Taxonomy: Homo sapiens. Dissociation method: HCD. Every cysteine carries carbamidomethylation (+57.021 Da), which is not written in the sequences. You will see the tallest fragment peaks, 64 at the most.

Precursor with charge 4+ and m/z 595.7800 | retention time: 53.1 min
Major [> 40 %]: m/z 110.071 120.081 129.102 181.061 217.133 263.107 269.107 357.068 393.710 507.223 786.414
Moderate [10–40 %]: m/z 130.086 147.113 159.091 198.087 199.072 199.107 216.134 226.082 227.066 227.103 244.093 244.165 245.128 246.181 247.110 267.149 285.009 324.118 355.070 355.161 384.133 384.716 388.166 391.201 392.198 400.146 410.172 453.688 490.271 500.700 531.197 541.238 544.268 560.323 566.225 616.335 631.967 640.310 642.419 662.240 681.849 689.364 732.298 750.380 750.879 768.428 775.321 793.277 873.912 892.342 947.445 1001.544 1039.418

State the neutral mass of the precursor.
The value is 2379.091 Da, the product of (m/z − 1.00728) and 4.

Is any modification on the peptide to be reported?
None.

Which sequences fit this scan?
QDPFFDMHMMVSKPEQWVK (prob. 99%)

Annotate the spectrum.
786.414 y6, 129.102 y1-H2O, 120.081 F immonium, 110.071 H immonium, 393.710 y6++, 507.223 internal DPFF, 226.082 b2-H2O, 355.161 internal PEQ, 732.298 b6-H2O, 147.113 y1, 324.118 b3-NH3, 1001.544 y8, 130.086 y1-NH3, 227.066 b2-NH3, 244.093 b2, 400.146 internal MHM, 541.238 internal PEQW, 681.849 y11++, 640.310 internal PEQWV, 159.091 W immonium, 410.172 internal FFD, 544.268 y13+++, 392.198 internal PFF, 689.364 y5, 384.133 internal DMH, 775.321 internal PFFDMH, 750.879 y12++ isotope, 750.380 y12++, 566.225 b9-H2O++, 500.700 b8-H2O++, 246.181 y2, 616.335 y10++, 560.323 y4

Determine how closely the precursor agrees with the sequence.
The calculated m/z is 595.7785, so the error is +2.5 ppm.

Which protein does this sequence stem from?
Ribulose-phosphate 3-epimerase (RPE, Q96AT9), residues 63 to 81 (not unique: other genes encoding it, 1).

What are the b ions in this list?
b2.

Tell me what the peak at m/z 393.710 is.
Peak at m/z 393.710, assigned y6++: the last 6 residues (PEQWVK), charge 2+.